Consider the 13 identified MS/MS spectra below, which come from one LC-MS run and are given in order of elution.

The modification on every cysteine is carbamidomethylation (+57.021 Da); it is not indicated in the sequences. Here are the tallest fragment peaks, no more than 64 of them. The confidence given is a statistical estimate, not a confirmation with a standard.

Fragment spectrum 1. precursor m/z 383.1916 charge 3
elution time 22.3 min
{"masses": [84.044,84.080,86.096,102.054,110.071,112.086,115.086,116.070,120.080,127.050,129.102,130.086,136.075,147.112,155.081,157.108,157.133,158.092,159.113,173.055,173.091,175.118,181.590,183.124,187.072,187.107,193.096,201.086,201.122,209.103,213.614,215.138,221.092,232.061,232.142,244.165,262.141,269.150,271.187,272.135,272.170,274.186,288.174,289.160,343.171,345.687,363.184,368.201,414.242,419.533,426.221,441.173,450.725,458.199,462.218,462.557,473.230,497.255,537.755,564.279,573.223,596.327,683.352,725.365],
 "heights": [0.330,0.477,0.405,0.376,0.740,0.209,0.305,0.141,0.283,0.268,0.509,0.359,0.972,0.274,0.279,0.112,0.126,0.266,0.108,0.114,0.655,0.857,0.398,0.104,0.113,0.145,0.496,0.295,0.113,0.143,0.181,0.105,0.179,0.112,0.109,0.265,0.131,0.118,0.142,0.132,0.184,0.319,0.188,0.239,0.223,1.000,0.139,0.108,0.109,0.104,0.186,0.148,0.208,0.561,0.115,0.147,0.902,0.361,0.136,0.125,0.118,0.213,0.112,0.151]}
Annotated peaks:
112.086 → Imm-R-NH3
120.080 → Imm-F
157.108 → y(1)-H2O
158.092 → y(1)-NH3
175.118 → y(1)
221.092 → b(4)-NH3²⁺
272.170 → y(2)
288.174 → y(4)²⁺
343.171 → b(3)
345.687 → y(5)²⁺
441.173 → b(4)-NH3
458.199 → b(4)
573.223 → b(5)
Suggested sequence: RADDDRFPR
Confidence: 0.99
Formula: C47H74N18O16; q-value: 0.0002

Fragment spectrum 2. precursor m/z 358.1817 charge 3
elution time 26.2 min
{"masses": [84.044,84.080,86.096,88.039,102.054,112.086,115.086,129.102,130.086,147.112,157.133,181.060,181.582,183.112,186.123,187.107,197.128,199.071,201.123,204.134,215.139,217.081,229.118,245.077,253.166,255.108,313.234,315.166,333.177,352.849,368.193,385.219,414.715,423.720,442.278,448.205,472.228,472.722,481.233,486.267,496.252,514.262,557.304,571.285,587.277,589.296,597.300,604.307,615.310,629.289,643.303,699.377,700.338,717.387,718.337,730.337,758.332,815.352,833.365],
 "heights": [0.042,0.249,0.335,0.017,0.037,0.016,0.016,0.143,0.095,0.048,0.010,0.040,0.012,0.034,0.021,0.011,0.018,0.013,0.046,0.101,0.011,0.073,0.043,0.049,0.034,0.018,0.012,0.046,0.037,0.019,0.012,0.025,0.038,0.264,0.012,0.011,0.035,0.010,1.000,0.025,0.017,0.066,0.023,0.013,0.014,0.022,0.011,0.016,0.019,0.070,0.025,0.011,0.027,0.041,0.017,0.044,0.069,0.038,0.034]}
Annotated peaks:
84.080 → Imm-K-NH3
86.096 → Imm-L/I
88.039 → Imm-D
129.102 → y(1)-H2O
130.086 → y(1)-NH3
147.112 → y(1)
183.112 → b(2)-H2O
201.123 → b(2)
629.289 → y(5)
700.338 → y(6)
Suggested sequence: SLTAAFYGDK
Confidence: 0.85
Runners-up: other (confidence 0.15)
Formula: C49H73N11O16; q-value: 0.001

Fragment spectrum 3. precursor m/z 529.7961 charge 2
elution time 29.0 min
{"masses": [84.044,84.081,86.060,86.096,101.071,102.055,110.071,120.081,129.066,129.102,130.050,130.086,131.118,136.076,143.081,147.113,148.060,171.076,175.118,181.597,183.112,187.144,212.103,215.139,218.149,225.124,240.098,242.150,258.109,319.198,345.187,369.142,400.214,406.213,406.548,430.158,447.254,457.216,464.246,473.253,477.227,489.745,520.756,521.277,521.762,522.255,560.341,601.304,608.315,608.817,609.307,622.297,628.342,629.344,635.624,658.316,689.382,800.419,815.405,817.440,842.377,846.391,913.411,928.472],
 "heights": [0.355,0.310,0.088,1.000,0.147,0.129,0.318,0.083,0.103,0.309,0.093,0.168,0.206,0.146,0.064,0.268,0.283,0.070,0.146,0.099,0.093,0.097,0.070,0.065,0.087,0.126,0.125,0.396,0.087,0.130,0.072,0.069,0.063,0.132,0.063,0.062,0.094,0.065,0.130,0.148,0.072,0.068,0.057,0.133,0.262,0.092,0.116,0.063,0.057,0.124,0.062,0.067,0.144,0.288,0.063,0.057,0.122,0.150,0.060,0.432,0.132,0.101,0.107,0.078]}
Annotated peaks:
84.044 → Imm-E-H2O
84.081 → Imm-K-NH3
86.096 → Imm-L/I
101.071 → Imm-Q
102.055 → Imm-E
129.102 → y(1)-H2O
130.086 → y(1)-NH3
147.113 → y(1)
218.149 → y(2)
225.124 → b(2)-NH3
242.150 → b(2)
319.198 → y(3)
447.254 → y(4)
464.246 → y(8)-H2O²⁺
473.253 → y(8)²⁺
521.277 → parent-NH3²⁺
560.341 → y(5)
689.382 → y(6)
800.419 → y(7)-NH3
817.440 → y(7)
928.472 → y(8)-NH3
Suggested sequence: IQQELQTAK
Confidence: 0.99
Formula: C45H79N13O16; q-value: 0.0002

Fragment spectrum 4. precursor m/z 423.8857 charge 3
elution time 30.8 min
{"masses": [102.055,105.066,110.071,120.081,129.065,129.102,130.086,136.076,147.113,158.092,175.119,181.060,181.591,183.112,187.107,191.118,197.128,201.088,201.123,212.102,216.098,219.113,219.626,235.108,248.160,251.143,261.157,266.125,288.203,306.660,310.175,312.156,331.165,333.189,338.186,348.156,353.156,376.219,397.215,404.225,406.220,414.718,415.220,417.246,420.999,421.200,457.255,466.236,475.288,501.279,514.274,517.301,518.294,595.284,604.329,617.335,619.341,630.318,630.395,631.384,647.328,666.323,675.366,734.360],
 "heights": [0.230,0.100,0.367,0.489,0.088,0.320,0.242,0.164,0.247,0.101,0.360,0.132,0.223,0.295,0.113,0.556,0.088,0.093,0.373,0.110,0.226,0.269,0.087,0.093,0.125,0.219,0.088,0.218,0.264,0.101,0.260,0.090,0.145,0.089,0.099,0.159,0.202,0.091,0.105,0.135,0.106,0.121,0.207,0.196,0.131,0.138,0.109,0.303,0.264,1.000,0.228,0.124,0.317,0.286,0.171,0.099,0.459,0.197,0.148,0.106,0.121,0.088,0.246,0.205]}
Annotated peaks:
102.055 → Imm-E
110.071 → Imm-H
129.102 → y(1)-H2O
130.086 → y(1)-NH3
147.113 → y(1)
248.160 → y(2)
266.125 → b(2)
338.186 → y(6)²⁺
353.156 → b(3)
376.219 → y(3)
466.236 → b(4)
475.288 → y(4)
595.284 → b(5)
604.329 → y(5)
666.323 → b(6)
675.366 → y(6)
Suggested sequence: HQSLEAEVQTK
Confidence: 0.99
Formula: C53H88N16O20; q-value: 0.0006

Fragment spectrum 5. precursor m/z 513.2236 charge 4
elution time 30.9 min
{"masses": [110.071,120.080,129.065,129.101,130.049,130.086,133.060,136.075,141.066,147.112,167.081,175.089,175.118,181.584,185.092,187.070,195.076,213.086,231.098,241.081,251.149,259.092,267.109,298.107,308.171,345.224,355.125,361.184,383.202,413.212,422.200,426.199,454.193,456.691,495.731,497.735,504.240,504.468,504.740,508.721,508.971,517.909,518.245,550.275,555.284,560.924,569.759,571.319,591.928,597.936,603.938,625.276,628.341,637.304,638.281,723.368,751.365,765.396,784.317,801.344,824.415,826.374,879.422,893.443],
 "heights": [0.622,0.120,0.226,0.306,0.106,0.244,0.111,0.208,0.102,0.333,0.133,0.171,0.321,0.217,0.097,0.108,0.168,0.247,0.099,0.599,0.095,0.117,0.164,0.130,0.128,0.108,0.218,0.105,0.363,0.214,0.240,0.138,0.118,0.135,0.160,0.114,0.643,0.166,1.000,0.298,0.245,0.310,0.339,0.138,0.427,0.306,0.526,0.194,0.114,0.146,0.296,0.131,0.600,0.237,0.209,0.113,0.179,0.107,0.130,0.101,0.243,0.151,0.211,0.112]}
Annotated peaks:
110.071 → Imm-H
129.101 → y(1)-H2O
130.086 → y(1)-NH3
147.112 → y(1)
213.086 → a(2)
241.081 → b(2)
413.212 → y(3)
456.691 → b(7)²⁺
497.735 → y(8)²⁺
508.721 → parent-H2O⁴⁺
508.971 → parent-NH3⁴⁺
517.909 → y(13)³⁺
518.245 → y(13)³⁺ iso1
550.275 → y(4)
560.924 → y(14)³⁺
569.759 → y(10)²⁺
603.938 → y(15)³⁺
625.276 → y(11)-NH3²⁺
637.304 → y(5)
784.317 → b(6)
879.422 → y(7)
Suggested sequence: (pyro)-QEEEREQGSDEISHHEK
Confidence: 0.99
Formula: C82H124N26O36; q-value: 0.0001

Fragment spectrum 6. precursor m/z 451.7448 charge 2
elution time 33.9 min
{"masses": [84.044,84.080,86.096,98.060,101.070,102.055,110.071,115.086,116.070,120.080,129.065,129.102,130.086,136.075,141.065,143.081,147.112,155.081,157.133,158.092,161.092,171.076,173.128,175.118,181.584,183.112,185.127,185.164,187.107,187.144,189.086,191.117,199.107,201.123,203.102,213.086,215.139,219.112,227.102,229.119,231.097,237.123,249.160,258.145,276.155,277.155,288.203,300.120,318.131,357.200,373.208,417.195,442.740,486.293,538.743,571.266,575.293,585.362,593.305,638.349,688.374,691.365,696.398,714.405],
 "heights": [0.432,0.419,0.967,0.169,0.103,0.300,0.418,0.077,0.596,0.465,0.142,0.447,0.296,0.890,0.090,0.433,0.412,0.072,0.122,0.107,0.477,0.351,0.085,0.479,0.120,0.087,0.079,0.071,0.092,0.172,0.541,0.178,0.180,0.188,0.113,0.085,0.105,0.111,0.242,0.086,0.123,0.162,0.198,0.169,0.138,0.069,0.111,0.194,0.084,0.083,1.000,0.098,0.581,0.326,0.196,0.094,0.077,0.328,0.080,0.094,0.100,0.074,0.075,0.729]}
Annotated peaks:
84.044 → Imm-E-H2O
84.080 → Imm-K-NH3
86.096 → Imm-L/I
102.055 → Imm-E
129.102 → y(1)-H2O
130.086 → y(1)-NH3
147.112 → y(1)
161.092 → a(2)
171.076 → b(2)-H2O
189.086 → b(2)
199.107 → int. PE-CO
201.123 → int. EV-CO
203.102 → int. TE-CO
213.086 → int. TE-H2O
227.102 → int. PE
229.119 → int. EV
231.097 → int. TE
258.145 → y(2)-H2O
276.155 → y(2)
300.120 → b(3)-H2O
318.131 → b(3)
373.208 → y(3)
417.195 → b(4)
442.740 → parent-H2O²⁺
486.293 → y(4)
585.362 → y(5)
696.398 → y(6)-H2O
714.405 → y(6)
Suggested sequence: STEVLPEK
Confidence: 0.99
Formula: C39H67N9O15; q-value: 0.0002

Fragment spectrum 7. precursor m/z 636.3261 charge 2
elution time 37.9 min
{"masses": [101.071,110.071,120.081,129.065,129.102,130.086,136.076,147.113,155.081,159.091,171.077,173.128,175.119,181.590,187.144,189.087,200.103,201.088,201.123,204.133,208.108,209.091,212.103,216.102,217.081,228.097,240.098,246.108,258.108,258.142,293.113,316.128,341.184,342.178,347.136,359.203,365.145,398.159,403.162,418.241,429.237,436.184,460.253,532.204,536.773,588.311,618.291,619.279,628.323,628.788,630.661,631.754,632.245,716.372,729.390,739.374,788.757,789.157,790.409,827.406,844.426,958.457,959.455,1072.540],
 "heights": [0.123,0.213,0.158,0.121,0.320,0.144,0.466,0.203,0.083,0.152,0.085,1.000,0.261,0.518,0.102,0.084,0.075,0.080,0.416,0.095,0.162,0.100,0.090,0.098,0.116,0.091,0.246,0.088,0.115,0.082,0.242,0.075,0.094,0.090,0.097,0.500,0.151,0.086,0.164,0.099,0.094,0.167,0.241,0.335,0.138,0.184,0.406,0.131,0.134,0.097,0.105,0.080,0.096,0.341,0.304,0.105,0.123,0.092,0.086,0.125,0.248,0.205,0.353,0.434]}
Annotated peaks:
101.071 → a(1)
175.119 → y(1)
200.103 → b(2)
536.773 → y(8)²⁺
716.372 → y(5)
827.406 → y(6)-NH3
844.426 → y(6)
959.455 → y(7)
1072.540 → y(8)
Suggested sequence: QALDQRQEQR
Confidence: 0.98
Formula: C50H86N20O19; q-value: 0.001

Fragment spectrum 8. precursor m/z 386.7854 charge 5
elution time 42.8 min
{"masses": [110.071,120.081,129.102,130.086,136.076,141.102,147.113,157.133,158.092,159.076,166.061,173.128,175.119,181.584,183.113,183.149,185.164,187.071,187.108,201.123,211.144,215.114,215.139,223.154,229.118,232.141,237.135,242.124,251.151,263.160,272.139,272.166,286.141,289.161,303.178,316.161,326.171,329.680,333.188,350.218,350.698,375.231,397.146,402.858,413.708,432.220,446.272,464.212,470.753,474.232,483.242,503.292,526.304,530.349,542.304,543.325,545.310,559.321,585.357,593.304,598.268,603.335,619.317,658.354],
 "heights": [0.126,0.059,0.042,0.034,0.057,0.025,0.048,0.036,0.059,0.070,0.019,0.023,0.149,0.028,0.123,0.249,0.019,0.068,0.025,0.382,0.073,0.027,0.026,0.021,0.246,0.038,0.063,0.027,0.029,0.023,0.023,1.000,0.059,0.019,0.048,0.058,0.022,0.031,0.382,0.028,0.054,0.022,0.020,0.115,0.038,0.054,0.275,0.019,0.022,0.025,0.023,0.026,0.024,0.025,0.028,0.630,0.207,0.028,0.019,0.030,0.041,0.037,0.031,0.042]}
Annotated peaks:
110.071 → Imm-H
158.092 → y(1)-NH3
175.119 → y(1)
237.135 → b(2)
242.124 → y(4)²⁺
350.218 → b(3)
402.858 → y(11)³⁺
483.242 → y(4)
593.304 → b(5)
598.268 → y(5)
Suggested sequence: VHLENMGSHDIVDGNHR
Confidence: 0.90
Formula: C79H124N28O27S; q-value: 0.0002

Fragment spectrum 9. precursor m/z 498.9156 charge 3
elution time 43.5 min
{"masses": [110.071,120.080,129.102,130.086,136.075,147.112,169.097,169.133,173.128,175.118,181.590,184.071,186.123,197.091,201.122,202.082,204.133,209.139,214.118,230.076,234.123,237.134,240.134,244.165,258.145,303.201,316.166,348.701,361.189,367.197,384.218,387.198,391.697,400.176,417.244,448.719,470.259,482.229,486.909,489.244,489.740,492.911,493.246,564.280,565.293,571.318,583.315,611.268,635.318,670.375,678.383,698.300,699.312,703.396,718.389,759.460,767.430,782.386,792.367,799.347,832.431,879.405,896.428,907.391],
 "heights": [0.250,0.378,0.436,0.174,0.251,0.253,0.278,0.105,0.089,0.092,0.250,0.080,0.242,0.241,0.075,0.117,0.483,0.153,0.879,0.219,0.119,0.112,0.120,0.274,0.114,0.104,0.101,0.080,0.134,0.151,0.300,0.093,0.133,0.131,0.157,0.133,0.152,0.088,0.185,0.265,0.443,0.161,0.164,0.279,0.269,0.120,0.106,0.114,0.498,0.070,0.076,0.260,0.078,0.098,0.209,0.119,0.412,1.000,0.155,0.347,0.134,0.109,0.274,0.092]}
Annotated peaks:
129.102 → y(1)-H2O
130.086 → y(1)-NH3
136.075 → Imm-Y
147.112 → y(1)
186.123 → y(2)-H2O
204.133 → y(2)
240.134 → b(2)-H2O
258.145 → b(2)
348.701 → b(6)²⁺
367.197 → y(3)
400.176 → y(7)²⁺
482.229 → y(4)
492.911 → parent-H2O³⁺
493.246 → parent-NH3³⁺
565.293 → b(5)-H2O
583.315 → b(5)
611.268 → y(5)
678.383 → b(6)-H2O
698.300 → y(6)
799.347 → y(7)
Suggested sequence: EKEPVLTSEDYGK
Confidence: 0.99
Formula: C65H103N15O25; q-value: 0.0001
Apparently also in the isolation window: VNFAM(ox)NVGK [z=2] - b(2) 214.118, y(3) 303.201, b(3) 361.189, y(4) 417.244, y(5) 564.280, y(6) 635.318, y(7) 782.386, b(7) 792.367, y(8) 896.428

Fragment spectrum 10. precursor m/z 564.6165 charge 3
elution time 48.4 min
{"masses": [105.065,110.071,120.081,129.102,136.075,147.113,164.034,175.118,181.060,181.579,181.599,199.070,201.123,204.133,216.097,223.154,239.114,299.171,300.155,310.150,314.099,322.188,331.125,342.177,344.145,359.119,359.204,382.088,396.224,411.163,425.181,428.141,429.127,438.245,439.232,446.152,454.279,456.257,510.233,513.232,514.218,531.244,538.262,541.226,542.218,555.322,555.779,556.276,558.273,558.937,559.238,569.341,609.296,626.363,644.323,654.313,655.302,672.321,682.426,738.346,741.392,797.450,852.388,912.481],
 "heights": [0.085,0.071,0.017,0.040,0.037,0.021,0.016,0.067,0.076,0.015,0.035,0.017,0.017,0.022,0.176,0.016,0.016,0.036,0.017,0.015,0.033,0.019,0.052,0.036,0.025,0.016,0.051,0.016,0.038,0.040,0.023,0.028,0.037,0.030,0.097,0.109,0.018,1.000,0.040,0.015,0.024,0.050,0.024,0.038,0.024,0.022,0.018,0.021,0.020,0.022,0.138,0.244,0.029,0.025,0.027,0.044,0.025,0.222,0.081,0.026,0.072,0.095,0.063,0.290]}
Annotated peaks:
110.071 → Imm-H
129.102 → y(1)-H2O
147.113 → y(1)
204.133 → y(2)
411.163 → b(4)
454.279 → y(4)
510.233 → b(5)
555.322 → y(5)
558.937 → parent-NH3³⁺
609.296 → b(6)
626.363 → y(6)
738.346 → b(7)
741.392 → y(7)
852.388 → b(8)
Suggested sequence: DGTHVVENVDATHIGK
Confidence: 0.90
Formula: C71H114N22O26; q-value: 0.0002
Apparently also in the isolation window: SQDDIIPPSR [z=2] - y(1) 175.118, b(2) 216.097, b(3) 331.125, y(3) 359.204, b(4) 446.152, y(4) 456.257, b(5) 559.238, y(5) 569.341, b(6) 672.321, y(6) 682.426, y(7) 797.450, y(8) 912.481

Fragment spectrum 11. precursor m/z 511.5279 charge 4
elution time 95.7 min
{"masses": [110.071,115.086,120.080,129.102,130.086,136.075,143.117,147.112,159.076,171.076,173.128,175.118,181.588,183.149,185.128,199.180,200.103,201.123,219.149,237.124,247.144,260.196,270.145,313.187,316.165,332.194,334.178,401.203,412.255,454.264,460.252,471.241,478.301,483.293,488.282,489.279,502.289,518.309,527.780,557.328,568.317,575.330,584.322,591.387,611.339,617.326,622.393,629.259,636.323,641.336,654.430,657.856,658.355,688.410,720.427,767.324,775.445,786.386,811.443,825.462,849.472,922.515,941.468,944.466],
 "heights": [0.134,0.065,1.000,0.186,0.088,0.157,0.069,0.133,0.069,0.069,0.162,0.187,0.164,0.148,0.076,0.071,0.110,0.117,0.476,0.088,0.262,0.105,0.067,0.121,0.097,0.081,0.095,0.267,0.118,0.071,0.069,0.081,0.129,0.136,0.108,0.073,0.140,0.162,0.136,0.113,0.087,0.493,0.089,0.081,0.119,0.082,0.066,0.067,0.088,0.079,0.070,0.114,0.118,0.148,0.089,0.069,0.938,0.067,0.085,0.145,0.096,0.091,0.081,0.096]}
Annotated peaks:
110.071 → Imm-H
120.080 → Imm-F
129.102 → y(1)-H2O
130.086 → y(1)-NH3
147.112 → y(1)
260.196 → y(2)
454.264 → b(4)
471.241 → y(9)²⁺
527.780 → y(10)²⁺
584.322 → y(11)²⁺
657.856 → y(12)²⁺
658.355 → y(12)²⁺ iso1
941.468 → y(9)
Suggested sequence: KVPEFQFLIGDEAATHLK
Confidence: 0.90
Formula: C95H147N23O27; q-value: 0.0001
Apparently also in the isolation window: VFSIGPVFR [z=2] - y(1) 175.118, b(2) 247.144, b(3) 334.178, y(4) 518.309, y(5) 575.330, y(6) 688.410, y(7) 775.445, y(8) 922.515

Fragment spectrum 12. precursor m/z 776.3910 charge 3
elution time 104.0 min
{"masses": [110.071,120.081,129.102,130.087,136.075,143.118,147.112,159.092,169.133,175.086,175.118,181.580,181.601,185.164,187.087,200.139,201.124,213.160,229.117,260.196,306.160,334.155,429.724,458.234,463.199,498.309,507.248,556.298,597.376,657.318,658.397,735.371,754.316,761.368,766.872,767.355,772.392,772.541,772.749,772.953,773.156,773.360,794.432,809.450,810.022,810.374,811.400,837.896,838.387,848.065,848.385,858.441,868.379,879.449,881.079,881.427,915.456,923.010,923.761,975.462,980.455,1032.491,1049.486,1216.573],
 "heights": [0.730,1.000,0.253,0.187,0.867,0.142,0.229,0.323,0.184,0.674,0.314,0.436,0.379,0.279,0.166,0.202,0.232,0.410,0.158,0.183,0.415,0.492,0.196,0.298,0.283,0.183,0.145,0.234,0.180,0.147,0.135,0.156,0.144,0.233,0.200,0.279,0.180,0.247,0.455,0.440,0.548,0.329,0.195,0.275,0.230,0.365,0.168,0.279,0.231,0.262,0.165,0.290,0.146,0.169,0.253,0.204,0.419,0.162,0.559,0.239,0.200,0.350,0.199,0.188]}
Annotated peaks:
129.102 → y(1)-H2O
130.087 → y(1)-NH3
147.112 → y(1)
159.092 → Imm-W
185.164 → a(2)
213.160 → b(2)
260.196 → y(2)
429.724 → y(7)²⁺
458.234 → y(8)²⁺
498.309 → b(4)
556.298 → y(10)²⁺
597.376 → b(5)
657.318 → y(12)²⁺
858.441 → y(7)
915.456 → y(8)
1049.486 → y(20)-NH3²⁺
1216.573 → b(12)
Suggested sequence: VLVWVTDGGSSDPVGPPM(ox)QELK
Confidence: 0.90
Formula: C103H163N25O34S; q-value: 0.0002

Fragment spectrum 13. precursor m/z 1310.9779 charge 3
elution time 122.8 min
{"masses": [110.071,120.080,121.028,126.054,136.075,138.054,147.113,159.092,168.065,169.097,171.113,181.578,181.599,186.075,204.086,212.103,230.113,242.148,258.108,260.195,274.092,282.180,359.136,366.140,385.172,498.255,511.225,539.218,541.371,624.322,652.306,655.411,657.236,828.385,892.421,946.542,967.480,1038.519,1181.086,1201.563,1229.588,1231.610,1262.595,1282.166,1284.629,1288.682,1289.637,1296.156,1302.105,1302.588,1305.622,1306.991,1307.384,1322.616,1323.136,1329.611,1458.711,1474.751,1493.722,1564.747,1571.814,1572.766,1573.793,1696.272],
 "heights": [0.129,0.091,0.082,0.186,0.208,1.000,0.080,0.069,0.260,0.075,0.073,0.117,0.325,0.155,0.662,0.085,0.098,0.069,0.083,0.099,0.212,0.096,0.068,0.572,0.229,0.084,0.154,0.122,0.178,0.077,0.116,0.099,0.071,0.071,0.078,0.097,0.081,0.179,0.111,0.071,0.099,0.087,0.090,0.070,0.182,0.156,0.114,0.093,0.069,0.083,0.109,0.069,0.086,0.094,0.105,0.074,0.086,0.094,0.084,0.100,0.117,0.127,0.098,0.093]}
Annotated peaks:
110.071 → Imm-H
136.075 → Imm-Y
147.113 → y(1)
159.092 → Imm-W
260.195 → y(2)
282.180 → int. PAI
359.136 → int. WGD
385.172 → int. PTAD
498.255 → int. PTADL
511.225 → a(6)
539.218 → b(6)
541.371 → y(5)
652.306 → b(7)
655.411 → y(6)
946.542 → y(8)
967.480 → b(10)
1038.519 → b(11)
1201.563 → b(12)
1288.682 → y(12)
1458.711 → b(14)
1474.751 → y(13)
Suggested sequence: GGASEHITTLAYQELPTADLMQEWGDAVQYNPAIIK
Confidence: 0.90
Formula: C175H268N44O57S; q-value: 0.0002

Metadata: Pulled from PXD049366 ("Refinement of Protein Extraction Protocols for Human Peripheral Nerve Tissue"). The sample under study is from Homo sapiens. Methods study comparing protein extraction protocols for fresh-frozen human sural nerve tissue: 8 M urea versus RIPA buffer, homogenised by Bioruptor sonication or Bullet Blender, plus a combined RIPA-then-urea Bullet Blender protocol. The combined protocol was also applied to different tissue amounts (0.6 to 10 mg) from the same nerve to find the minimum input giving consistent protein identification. Recorded for this sample: material: sural nerve tissue, fresh frozen; extract: RIPA buffer then 8 M urea, Bullet Blender; dose: 4700 µg tissue. Proteolytic enzyme: trypsin. Setup: Orbitrap Eclipse, HCD.